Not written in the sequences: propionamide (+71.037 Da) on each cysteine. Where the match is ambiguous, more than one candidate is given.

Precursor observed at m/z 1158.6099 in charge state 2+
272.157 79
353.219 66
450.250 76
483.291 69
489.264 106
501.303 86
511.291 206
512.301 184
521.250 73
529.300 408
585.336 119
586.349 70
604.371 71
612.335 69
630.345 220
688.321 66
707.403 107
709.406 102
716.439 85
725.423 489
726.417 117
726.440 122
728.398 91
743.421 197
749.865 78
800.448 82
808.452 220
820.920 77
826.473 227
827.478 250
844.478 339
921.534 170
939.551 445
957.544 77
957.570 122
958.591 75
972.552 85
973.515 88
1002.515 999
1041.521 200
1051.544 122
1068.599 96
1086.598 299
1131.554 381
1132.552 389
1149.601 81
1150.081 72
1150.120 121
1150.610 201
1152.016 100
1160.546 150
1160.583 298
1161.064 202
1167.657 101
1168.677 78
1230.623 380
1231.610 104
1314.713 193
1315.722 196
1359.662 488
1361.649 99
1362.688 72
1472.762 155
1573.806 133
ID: [Formyl]-TLTGKTITLEVEPSDTIENVK
Estimated confidence: doubtful
Not ruled out: TLTGKT[Formyl]ITLEVEPSDTIENVK - doubtful
Observed mass: 2315.205 Da
Peak labels, taking the likeliest candidate: y9 1002.52 | b7-H2O 725.42 | y12 1359.66 | b9-H2O 939.55 | b5 529.30 | y10 isotope 1132.55 | y10 1131.55 | y11 1230.62 | b8 844.48 | b10 1086.60 | b8-H2O 826.47 | b6 630.35 | b5-H2O 511.29 | b7 743.42 | b12 isotope 1315.72 | b12 1314.71 | y13 1472.76 | y14 1573.81 | b9 957.57 | y5-NH3 585.34 | b7-NH3 726.42 | y4 489.26 | b11-H2O 1167.66 | b10-H2O 1068.60 | a5 501.30 | p-H2O++ 1149.60 | p-NH3++ 1150.08 | b6-H2O 612.34

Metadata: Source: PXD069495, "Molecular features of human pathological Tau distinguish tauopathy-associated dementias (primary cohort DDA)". Species of origin: Homo sapiens. Conditions of this sample: material: cerebral cortex; clinical group: Alzheimer disease; extract: sarkosyl-insoluble fraction. Protease: trypsin. Instrument for these spectra: timsTOF Pro.